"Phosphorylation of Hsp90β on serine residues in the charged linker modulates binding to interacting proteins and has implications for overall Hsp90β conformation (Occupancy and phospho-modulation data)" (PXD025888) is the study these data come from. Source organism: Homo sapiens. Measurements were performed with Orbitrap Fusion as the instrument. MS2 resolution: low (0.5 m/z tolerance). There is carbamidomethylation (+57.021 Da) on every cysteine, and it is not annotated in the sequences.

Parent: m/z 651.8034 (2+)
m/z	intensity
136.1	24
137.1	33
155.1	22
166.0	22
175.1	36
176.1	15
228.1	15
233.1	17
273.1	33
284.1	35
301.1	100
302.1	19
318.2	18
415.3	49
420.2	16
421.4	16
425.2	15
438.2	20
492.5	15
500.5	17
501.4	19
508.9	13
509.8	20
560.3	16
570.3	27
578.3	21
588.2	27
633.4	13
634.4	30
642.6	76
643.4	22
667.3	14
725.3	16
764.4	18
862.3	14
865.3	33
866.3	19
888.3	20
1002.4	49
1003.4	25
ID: YHHTGEYPYK[Label:13C(6)15N(2)] 99%
Theoretical neutral mass: 1301.5920 Da
Error: +0.2 ppm
Matched intensity: 59%
Backbone bonds with an ion: 8 of 9
From protein: Zinc finger protein 574 (ZNF574, Q6ZN55)
Position in protein: 599-608
Organism: Homo sapiens
Residues whose order the peaks leave open: G5-E6
Annotated peaks: 137.1: y1-H2O; 155.1: y1; 273.1: a2; 301.1: b2; 318.2: y2; 415.3: y3; 420.2: b3-H2O; 438.2: b3; 560.3: y4-H2O; 570.3: y9^2; 578.3: y4; 642.6: prec-H2O^2; 725.3: b6; 764.4: y6; 865.3: y7; 866.3: y7 13C; 888.3: b7; 1002.4: y8; 1003.4: y8 13C